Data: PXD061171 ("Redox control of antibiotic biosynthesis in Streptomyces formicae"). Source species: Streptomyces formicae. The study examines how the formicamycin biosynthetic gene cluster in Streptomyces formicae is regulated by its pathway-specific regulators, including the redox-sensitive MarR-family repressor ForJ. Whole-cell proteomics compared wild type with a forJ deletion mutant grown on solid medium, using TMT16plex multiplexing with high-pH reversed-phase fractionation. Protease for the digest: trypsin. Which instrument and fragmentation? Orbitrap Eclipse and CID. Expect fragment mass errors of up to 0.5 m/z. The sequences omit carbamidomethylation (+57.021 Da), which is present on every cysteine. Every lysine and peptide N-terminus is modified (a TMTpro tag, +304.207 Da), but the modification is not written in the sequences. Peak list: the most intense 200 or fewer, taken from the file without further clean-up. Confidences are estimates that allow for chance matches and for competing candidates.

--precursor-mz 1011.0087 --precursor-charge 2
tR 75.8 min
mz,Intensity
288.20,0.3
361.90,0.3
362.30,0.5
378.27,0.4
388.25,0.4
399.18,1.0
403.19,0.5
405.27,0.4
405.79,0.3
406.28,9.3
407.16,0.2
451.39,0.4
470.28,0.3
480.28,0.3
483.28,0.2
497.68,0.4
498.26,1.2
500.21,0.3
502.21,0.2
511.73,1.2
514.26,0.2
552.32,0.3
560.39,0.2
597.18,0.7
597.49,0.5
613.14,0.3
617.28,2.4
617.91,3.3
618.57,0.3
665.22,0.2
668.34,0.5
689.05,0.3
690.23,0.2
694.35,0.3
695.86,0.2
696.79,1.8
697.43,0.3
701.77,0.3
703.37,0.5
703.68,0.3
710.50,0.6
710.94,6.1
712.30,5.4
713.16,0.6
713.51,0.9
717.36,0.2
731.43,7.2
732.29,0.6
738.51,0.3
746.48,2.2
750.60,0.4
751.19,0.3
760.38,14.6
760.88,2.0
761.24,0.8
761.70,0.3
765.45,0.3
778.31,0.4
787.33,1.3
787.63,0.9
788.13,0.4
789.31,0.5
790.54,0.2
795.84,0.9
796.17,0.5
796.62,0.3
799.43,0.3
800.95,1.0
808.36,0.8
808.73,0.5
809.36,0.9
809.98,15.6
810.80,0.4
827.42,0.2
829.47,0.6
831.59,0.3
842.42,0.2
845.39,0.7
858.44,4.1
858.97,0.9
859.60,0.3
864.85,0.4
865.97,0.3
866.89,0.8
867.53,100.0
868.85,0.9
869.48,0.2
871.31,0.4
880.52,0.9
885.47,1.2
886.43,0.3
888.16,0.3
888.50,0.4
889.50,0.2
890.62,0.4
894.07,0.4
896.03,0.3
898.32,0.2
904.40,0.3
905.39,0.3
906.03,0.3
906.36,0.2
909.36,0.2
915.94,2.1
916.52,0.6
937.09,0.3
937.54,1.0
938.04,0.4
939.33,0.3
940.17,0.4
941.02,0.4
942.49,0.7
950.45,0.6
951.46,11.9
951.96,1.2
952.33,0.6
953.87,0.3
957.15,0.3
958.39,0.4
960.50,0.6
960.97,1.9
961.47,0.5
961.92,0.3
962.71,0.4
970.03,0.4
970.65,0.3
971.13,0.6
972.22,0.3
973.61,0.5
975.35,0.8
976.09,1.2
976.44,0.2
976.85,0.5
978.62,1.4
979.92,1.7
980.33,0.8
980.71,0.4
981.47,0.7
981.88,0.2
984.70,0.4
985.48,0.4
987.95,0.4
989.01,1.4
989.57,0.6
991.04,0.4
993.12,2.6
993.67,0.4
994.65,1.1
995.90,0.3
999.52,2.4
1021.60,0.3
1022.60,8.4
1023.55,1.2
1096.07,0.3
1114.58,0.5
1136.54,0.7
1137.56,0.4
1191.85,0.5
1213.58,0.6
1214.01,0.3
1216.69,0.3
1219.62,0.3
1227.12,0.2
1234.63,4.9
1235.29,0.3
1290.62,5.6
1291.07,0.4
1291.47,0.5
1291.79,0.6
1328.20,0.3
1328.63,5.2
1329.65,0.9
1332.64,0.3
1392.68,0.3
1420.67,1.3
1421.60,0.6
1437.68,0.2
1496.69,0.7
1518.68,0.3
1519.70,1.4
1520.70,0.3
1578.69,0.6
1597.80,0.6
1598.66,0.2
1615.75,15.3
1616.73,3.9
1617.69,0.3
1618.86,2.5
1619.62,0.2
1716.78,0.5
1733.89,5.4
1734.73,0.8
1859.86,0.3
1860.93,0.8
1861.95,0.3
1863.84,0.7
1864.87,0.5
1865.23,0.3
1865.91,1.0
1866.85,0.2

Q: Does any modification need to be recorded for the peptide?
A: No modification to report.

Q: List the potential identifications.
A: TPPMPGHPDWVVDPAT, 0.99

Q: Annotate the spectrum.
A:
406.28  b1+
407.16  b1+ isotope
617.91  b9++
710.94  b10++
731.43  b4+
732.29  b4+ isotope
760.88  b11++
809.98  b12++
858.44  b13-H2O++
867.53  b6-H2O+
915.94  b14++
951.46  b15++
999.52  y9+
1022.60  b7+
1023.55  b7+ isotope
1234.63  b9+
1290.62  y12+
1615.75  y15+
1616.73  y15+ isotope
1618.86  b12+
1733.89  b13+
1734.73  b13+ isotope